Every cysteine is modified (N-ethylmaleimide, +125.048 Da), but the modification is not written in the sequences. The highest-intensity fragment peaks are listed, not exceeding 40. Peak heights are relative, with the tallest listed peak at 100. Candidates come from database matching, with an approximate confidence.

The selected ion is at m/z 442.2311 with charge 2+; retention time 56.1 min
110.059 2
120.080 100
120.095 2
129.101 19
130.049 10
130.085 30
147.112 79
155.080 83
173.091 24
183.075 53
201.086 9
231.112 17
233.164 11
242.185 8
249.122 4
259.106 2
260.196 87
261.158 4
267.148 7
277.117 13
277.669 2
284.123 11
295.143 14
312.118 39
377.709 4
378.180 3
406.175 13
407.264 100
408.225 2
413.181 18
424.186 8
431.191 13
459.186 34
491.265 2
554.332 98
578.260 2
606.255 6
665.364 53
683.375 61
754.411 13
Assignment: EAEFFLK - 99%
Molecular formula: C43H62N8O12 | Calculated monoisotopic mass: 882.4487 Da | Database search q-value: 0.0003 | Precursor neutral mass: 882.448 Da | Order not shown by the fragments: none
Assignments: immonium F 120.080, y1-H2O 129.101, y1-NH3 130.085, y1 147.112, a2 173.091, b2-H2O 183.075, b2 201.086, FL-CO internal 233.164, y2-H2O 242.185, EF-CO internal 249.122, EF-H2O internal 259.106, y2 260.196, FL internal 261.158, FF-CO internal 267.148, EF internal 277.117, y4^2+ 277.669, FF internal 295.143, b3-H2O 312.118, y6^2+ 377.709, EFF-H2O internal 406.175, y3 407.264, FFL internal 408.225, EFF internal 424.186, b4-H2O 459.186, y4 554.332, b5-H2O 606.255, y5-H2O 665.364, y5 683.375, y6 754.411

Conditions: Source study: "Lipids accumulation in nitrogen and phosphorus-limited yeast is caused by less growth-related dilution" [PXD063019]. The study covers Yarrowia lipolytica and Rhodotorula toruloides. The sample: strain: IFO0880; material: cells; method: label-free data-dependent acquisition, Orbitrap Fusion Lumos. Digestion protease: trypsin. Fragmentation = HCD.